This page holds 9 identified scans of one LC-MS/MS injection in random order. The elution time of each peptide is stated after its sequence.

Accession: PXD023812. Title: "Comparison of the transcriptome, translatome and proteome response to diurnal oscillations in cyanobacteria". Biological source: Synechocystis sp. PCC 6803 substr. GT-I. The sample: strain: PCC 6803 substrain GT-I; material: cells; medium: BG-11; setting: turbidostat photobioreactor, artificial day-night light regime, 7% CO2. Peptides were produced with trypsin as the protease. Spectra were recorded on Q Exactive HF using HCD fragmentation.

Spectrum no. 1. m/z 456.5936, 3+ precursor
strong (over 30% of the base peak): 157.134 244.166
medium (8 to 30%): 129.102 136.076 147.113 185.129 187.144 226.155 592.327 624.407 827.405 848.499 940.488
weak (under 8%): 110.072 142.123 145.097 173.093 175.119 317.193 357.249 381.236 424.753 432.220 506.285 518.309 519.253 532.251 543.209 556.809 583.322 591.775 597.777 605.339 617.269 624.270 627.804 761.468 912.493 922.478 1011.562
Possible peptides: {"AIATYSHGPLLPK": "very strong, 99%"}
Peaks accounted for: 147.113 y1, 244.166 y2, 357.249 y3, 624.407 y6, 761.468 y7, 381.236 y7 2+, 848.499 y8, 424.753 y8 2+, 1011.562 y9, 506.285 y9 2+, 556.809 y10 2+, 592.327 y11 2+, 185.129 b2, 129.102 y1-H2O, 226.155 y2-H2O, 583.322 y11-H2O 2+, 157.134 a2, 145.097 internal AT-CO, 173.093 internal AT, 110.072 imm H, 136.076 imm Y
Eluted at 32.3 min

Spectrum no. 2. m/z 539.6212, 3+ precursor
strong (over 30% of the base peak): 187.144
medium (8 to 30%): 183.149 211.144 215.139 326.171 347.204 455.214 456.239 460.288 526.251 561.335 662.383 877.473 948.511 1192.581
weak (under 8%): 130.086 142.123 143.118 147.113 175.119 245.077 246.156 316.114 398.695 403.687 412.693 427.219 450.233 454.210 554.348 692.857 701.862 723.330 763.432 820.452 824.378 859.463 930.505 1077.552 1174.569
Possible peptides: {"TIPLDEAGGTTTLTAR": "very strong, 99%"}
Peaks accounted for: 175.119 y1, 246.156 y2, 347.204 y3, 460.288 y4, 561.335 y5, 662.383 y6, 763.432 y7, 820.452 y8, 877.473 y9, 948.511 y10, 1077.552 y11, 1192.581 y12, 701.862 y14 2+, 215.139 b2, 859.463 y9-H2O, 930.505 y10-H2O, 1174.569 y12-H2O, 692.857 y14-H2O 2+, 187.144 a2, 183.149 internal IP-CO, 211.144 internal IP, 245.077 internal DE, 316.114 internal DEA, 326.171 internal PLD, 455.214 internal PLDE, 526.251 internal PLDEA
Eluted at 39.8 min

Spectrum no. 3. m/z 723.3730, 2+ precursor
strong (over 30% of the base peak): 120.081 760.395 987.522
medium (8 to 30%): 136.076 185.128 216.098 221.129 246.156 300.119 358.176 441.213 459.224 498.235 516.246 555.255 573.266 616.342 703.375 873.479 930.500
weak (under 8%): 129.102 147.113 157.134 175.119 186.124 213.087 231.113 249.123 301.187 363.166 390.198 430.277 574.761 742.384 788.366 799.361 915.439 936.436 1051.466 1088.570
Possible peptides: {"[-17.0265]-QVFTGGIGSGEAIAR": "very strong, 99%"}
Peaks accounted for: 175.119 y1, 246.156 y2, 430.277 y4, 616.342 y6, 703.375 y7, 760.395 y8, 873.479 y9, 930.500 y10, 987.522 y11, 1088.570 y12, 358.176 b3, 459.224 b4, 516.246 b5, 573.266 b6, 742.384 y8-H2O, 441.213 b4-H2O, 498.235 b5-H2O, 555.255 b6-H2O, 157.134 internal AI-CO, 185.128 internal AI, 216.098 internal TGG, 221.129 internal FT-CO, 231.113 internal FT-H2O, 249.123 internal FT, 363.166 internal FTGG, 120.081 imm F
Eluted at 53.4 min

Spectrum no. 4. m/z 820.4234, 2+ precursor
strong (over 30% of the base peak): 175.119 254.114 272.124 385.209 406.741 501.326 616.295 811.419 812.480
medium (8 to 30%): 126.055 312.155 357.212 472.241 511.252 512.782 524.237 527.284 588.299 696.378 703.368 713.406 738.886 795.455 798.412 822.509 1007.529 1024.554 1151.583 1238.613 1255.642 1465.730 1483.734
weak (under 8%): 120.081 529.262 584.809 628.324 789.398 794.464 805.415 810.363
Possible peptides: {"[+42.0106]-TQISGSPDVPDLGRR": "very strong, 99%"}
Peaks accounted for: 175.119 y1, 501.326 y4, 713.406 y6, 812.480 y7, 406.741 y7 2+, 1024.554 y9, 512.782 y9 2+, 584.809 y11 2+, 1255.642 y12, 628.324 y12 2+, 272.124 b2, 385.209 b3, 472.241 b4, 529.262 b5, 616.295 b6, 1465.730 b14, 696.378 y6-NH3, 794.464 y7-H2O, 795.455 y7-NH3, 1007.529 y9-NH3, 1151.583 y11-NH3, 1238.613 y12-NH3, 254.114 b2-H2O, 511.252 b5-H2O, 810.363 b8-H2O, 357.212 a3, 588.299 a6, 811.419 prec-H2O 2+, 312.155 internal PDV, 524.237 internal PDVPD
Eluted at 40.5 min

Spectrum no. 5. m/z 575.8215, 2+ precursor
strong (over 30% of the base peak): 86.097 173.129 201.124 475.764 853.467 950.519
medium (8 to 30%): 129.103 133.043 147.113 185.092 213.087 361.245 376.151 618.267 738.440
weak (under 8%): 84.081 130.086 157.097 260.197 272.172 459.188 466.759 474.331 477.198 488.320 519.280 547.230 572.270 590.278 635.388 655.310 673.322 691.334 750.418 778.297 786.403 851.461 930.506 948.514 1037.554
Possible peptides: {"ISPDYTITLK": "very strong, 99%"}
Peaks accounted for: 147.113 y1, 260.197 y2, 361.245 y3, 474.331 y4, 738.440 y6, 853.467 y7, 950.519 y8, 475.764 y8 2+, 1037.554 y9, 519.280 y9 2+, 201.124 b2, 129.103 y1-H2O, 130.086 y1-NH3, 466.759 y8-H2O 2+, 173.129 a2, 157.097 internal SP-CO, 185.092 internal SP, 213.087 internal PD, 376.151 internal PDY, 477.198 internal PDYT, 590.278 internal PDYTI, 691.334 internal PDYTIT, 84.081 imm K-NH3, 86.097 imm L/I
Eluted at 40.7 min

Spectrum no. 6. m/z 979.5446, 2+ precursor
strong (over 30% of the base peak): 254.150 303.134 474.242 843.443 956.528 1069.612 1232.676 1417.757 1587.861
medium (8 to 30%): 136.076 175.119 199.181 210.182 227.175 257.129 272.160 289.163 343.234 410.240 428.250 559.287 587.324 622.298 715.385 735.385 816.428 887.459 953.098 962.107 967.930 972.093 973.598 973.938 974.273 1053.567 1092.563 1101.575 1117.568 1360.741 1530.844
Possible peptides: {"LSAVGLGQYILQQLGQNR": "very strong, 99%"}
Peaks accounted for: 175.119 y1, 289.163 y2, 474.242 y4, 587.324 y5, 715.385 y6, 843.443 y7, 956.528 y8, 1069.612 y9, 1232.676 y10, 1360.741 y11, 1417.757 y12, 1530.844 y13, 1587.861 y14, 272.160 b3, 428.250 b5, 254.150 b3-H2O, 410.240 b5-H2O, 199.181 internal IL-CO, 227.175 internal IL, 136.076 imm Y
Eluted at 69.1 min

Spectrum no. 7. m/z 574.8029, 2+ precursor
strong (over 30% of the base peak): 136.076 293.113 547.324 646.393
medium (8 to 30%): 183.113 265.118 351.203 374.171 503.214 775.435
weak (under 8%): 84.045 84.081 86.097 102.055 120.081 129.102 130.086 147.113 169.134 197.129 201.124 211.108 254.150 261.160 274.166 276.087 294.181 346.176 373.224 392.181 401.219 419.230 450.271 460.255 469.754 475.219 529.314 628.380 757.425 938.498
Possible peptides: {"[-17.0265]-QVYEVPVGFK": "very strong, 99%"}
Peaks accounted for: 147.113 y1, 294.181 y2, 351.203 y3, 450.271 y4, 547.324 y5, 274.166 y5 2+, 646.393 y6, 775.435 y7, 938.498 y8, 469.754 y8 2+, 211.108 b2, 374.171 b3, 503.214 b4, 129.102 y1-H2O, 130.086 y1-NH3, 757.425 y7-H2O, 84.045 a1, 183.113 a2, 346.176 a3, 475.219 a4, 169.134 internal VP-CO, 197.129 internal VP, 254.150 internal PVG, 265.118 internal YE-CO, 293.113 internal YE, 392.181 internal VYE, 401.219 internal PVGF, 84.081 imm K-NH3, 102.055 imm E, 120.081 imm F, 136.076 imm Y
Eluted at 56.7 min

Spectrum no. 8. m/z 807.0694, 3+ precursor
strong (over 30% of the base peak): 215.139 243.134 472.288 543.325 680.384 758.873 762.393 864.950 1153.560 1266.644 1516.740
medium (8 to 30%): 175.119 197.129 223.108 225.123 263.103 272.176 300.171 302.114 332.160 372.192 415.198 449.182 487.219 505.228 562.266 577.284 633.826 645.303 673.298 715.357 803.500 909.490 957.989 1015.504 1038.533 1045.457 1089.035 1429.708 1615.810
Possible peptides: {"ELFDWLVSYIDETQHAPSIR": "very strong, 99%"}
Peaks accounted for: 175.119 y1, 472.288 y4, 543.325 y5, 680.384 y6, 909.490 y8, 1038.533 y9, 577.284 y10 2+, 633.826 y11 2+, 1429.708 y12, 715.357 y12 2+, 1516.740 y13, 758.873 y13 2+, 1615.810 y14, 864.950 y15 2+, 957.989 y16 2+, 1015.504 y17 2+, 1089.035 y18 2+, 243.134 b2, 505.228 b4, 1153.560 b9, 1266.644 b10, 225.123 b2-H2O, 372.192 b3-H2O, 487.219 b4-H2O, 673.298 b5-H2O, 215.139 a2, 263.103 internal FD, 272.176 internal WL-CO, 300.171 internal WL, 302.114 internal DW, 415.198 internal DWL, 449.182 internal FDW, 562.266 internal LFDW
Eluted at 72.4 min

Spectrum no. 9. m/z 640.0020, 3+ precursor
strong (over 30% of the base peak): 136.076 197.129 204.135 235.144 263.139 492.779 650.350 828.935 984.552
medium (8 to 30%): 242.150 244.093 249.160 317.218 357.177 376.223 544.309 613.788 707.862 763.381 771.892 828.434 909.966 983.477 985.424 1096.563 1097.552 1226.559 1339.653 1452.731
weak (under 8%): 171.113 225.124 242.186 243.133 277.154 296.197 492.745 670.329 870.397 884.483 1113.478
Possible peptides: {"VYLQDPDGRDTVELIKG": "very strong, 99%"}
Peaks accounted for: 204.135 y2, 317.218 y3, 544.309 y10 2+, 650.350 y12 2+, 707.862 y13 2+, 771.892 y14 2+, 828.434 y15 2+, 909.966 y16 2+, 263.139 b2, 376.223 b3, 763.381 y14-NH3 2+, 870.397 b8-H2O, 235.144 a2, 225.124 internal EL-H2O, 242.150 internal LQ, 242.186 internal IK, 243.133 internal EL, 244.093 internal QD, 249.160 internal YL-CO, 277.154 internal YL, 357.177 internal LQD, 136.076 imm Y, 828.935 y15 2+ M+1
Eluted at 41.3 min